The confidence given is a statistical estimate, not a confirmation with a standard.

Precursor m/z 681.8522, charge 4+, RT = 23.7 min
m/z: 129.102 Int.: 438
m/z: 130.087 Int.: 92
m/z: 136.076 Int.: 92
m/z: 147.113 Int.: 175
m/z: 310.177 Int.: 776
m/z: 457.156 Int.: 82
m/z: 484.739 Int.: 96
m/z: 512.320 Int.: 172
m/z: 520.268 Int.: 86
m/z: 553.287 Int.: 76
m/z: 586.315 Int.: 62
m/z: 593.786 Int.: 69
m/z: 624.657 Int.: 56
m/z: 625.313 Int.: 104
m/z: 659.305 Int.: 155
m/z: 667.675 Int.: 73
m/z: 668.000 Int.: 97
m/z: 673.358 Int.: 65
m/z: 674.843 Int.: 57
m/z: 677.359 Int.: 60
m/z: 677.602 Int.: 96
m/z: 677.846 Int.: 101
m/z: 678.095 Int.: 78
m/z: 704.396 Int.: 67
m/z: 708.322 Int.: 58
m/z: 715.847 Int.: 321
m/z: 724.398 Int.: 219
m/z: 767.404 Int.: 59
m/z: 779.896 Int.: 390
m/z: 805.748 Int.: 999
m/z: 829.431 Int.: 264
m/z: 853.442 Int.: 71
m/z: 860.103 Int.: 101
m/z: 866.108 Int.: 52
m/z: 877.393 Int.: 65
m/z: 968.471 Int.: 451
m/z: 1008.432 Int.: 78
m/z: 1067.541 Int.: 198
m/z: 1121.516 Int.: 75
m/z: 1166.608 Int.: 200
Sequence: LREIPDEDVVKIMGHRQPGEDYK, 0.99
Matched intensity: 88%
Cleavages seen: 13 of 22
Protein: Methyl-coenzyme M reductase subunit gamma (mcrG, Q6LWZ6)
Observed mass: 2723.380 Da
Order not fixed by the main ion series: L1-I4, P5-D6, G14-Q17, P18-E20
Assignments:
129.102	y1-H2O
130.087	y1-NH3
136.076	imm Y
147.113	y1
310.177	y2
457.156	PDED internal
484.739	b8++
512.320	b4
520.268	y13+++
553.287	y14+++
586.315	y15+++
593.786	y10++
624.657	y16+++
659.305	y11++
667.675	y17+++
677.602	precursor-NH3++++
704.396	b12++
708.322	y6
715.847	y12++
724.398	b6
767.404	b20+++
779.896	y13++
805.748	b21+++
829.431	y14++
853.442	b7
860.103	b22+++
968.471	b8
1067.541	b9
1166.608	b10

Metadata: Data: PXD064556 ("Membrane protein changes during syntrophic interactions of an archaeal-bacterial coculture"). Organisms in this study: Nitratidesulfovibrio vulgaris str. Hildenborough and Methanococcus maripaludis S2. The sample: treatment: monoculture; material: whole cells; medium: CCMA medium, anaerobic, 37 °C; time: stationary phase. The digesting enzyme was trypsin. Which instrument and fragmentation? Orbitrap Exploris 480 and HCD.